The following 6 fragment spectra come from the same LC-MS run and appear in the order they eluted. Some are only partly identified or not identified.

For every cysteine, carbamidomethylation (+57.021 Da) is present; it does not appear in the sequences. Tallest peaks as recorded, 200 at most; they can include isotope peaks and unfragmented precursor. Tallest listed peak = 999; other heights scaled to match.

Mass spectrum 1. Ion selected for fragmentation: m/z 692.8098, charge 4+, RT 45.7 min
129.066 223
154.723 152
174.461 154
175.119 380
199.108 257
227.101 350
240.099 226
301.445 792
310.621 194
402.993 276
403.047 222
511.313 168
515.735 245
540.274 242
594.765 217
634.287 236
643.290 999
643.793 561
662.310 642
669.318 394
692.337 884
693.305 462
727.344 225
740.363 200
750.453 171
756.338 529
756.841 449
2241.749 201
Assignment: EQEEAPKGEGAEPEPSAPEADDDGRR picked at isotope +2
Confidence: low
Neutral mass: 2767.210 Da (M+2 peak)
Interpreted peaks:
175.119,y(1)
515.735,y(9)++
594.765,y(11)++
643.290,y(12)++
756.338,y(14)++
727.344,y(21)+++
634.287,y(12)-H2O++
240.099,b(2)-H2O
540.274,int. PKGEGA
643.793,y(12)++ isotope
756.841,y(14)++ isotope

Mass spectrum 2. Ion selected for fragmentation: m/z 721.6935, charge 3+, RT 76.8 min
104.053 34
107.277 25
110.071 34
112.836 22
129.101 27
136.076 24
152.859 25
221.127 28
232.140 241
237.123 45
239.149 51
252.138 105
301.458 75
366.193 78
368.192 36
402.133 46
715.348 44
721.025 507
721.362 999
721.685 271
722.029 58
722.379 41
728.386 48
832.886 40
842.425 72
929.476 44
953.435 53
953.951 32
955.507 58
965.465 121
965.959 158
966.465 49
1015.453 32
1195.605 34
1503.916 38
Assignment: VREITENLMATGDLDRDGR picked at isotope +2
Confidence: high
Explained intensity: 74%
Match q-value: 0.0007
Neutral mass: 2162.059 Da (M+2 peak)
Order not shown by the fragments: V1-R2, E3-E6, M9-D13, L14-D15, R16-D17, G18-R19
Interpreted peaks:
232.140,y(2)
252.138,y(4)++
366.193,y(6)++
953.435,y(17)++
728.386,b(6)
842.425,b(7)
955.507,b(8)
965.465,b(17)++
239.149,b(2)-NH3
368.192,b(3)-NH3
715.348,p-NH3+++
721.025,p+++
104.053,M immonium
721.362,p+++ isotope
965.959,b(17)++ isotope
966.465,b(17)++ 2nd isotope

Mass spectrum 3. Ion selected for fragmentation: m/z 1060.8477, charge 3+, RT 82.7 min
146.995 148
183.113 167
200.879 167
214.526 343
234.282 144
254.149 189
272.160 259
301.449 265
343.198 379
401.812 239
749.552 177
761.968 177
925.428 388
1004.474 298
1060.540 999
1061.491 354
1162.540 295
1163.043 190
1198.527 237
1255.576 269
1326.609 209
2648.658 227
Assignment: LSAAVSEVVSQTSAPTTHSAGPPPDTVQSDDK picked at isotope +1
Confidence: low
Neutral mass: 3179.521 Da (M+1 peak)
Interpreted peaks:
1255.576,y(12)
1326.609,y(13)
925.428,y(18)++
1004.474,y(20)++
1162.540,y(23)++
272.160,b(3)
343.198,b(4)
183.113,b(2)-H2O
254.149,b(3)-H2O
1163.043,y(23)++ isotope

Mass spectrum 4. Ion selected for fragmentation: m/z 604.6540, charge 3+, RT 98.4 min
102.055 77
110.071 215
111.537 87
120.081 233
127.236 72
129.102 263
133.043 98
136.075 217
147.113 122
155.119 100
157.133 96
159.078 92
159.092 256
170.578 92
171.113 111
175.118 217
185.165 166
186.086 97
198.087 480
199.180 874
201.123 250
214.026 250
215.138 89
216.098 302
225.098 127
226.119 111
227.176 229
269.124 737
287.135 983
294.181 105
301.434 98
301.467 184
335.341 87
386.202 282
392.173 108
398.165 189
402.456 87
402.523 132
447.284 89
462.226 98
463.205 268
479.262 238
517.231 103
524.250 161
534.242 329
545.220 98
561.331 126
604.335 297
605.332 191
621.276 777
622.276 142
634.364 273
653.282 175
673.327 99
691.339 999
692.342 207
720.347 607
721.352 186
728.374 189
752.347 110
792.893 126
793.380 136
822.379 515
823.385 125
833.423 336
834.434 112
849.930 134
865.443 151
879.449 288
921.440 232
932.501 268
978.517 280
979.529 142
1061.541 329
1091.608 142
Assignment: LLEGLSHEVIVSAACGR picked at isotope +1
Confidence: very high
Explained intensity: 46%
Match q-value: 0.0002
Neutral mass: 1810.940 Da (M+1 peak)
Order not shown by the fragments: G4-H7, C15-G16
Interpreted peaks:
175.118,y(1)
392.173,y(3)
463.205,y(4)
534.242,y(5)
621.276,y(6)
720.347,y(7)
833.423,y(8)
932.501,y(9)
1061.541,y(10)
728.374,y(14)++
792.893,y(15)++
227.176,b(2)
879.449,b(8)
978.517,b(9)
1091.608,b(10)
691.339,y(13)-NH3++
199.180,a(2)
159.078,int. SA
171.113,int. GL
201.123,int. LS
225.098,int. SH
479.262,int. HEVI
102.055,E immonium
110.071,H immonium
133.043,C(cam) immonium
622.276,y(6) isotope
721.352,y(7) isotope
979.529,b(9) isotope

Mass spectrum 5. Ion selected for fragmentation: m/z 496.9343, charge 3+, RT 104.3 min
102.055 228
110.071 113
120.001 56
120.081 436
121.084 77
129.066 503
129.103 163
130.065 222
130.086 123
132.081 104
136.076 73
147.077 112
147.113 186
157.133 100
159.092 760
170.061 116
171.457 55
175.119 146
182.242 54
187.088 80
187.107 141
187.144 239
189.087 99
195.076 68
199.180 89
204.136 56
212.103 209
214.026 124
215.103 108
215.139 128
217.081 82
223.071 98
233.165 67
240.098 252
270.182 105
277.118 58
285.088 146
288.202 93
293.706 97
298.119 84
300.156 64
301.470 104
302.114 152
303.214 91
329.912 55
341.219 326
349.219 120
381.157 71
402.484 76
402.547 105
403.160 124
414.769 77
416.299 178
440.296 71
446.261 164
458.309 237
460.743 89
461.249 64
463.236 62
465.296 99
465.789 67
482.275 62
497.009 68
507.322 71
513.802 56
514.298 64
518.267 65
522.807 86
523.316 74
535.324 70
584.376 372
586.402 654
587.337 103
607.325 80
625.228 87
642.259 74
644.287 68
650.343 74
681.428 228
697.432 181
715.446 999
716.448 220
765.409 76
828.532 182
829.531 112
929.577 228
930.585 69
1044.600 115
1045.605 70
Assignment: EQWDTIEGLIRK picked at isotope +1
Confidence: very high
Explained intensity: 45%
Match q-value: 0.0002
Protein's organism: Sus scrofa
Neutral mass: 1487.781 Da (M+1 peak)
Order not shown by the fragments: E1-W3, G8-L9
Interpreted peaks:
147.113,y(1)
303.214,y(2)
416.299,y(3)
586.402,y(5)
293.706,y(5)++
715.446,y(6)
828.532,y(7)
414.769,y(7)++
929.577,y(8)
465.296,y(8)++
1044.600,y(9)
522.807,y(9)++
129.103,y(1)-H2O
130.086,y(1)-NH3
697.432,y(6)-H2O
349.219,y(6)-H2O++
513.802,y(9)-H2O++
514.298,y(9)-NH3++
607.325,y(10)-NH3++
240.098,b(2)-H2O
642.259,b(5)-H2O
102.055,a(1)
300.156,int. IEG
403.160,int. WDT
440.296,int. GLIR
159.092,W immonium
716.448,y(6) isotope
829.531,y(7) isotope
930.585,y(8) isotope
1045.605,y(9) isotope

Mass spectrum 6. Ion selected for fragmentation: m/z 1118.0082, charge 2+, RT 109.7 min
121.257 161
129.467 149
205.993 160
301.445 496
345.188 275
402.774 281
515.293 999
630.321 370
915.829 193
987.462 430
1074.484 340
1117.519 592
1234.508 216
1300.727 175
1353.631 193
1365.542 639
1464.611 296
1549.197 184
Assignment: AVANACALVMCSPMEN[Deamidated]GLP[Oxidation]GR
Confidence: high
Explained intensity: 58%
Neutral mass: 2234.002 Da
Order not shown by the fragments: A1-L8, P13-E15, G17-L18, P19-R21
Interpreted peaks:
345.188,y(3)
515.293,y(5)
630.321,y(6)
987.462,y(9)
1074.484,y(10)
1234.508,y(11)
1365.542,y(12)
1464.611,y(13)

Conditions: Taxonomy: Sus scrofa domesticus. Proteins were cut into peptides with trypsin. These are HCD spectra acquired on Q Exactive HF.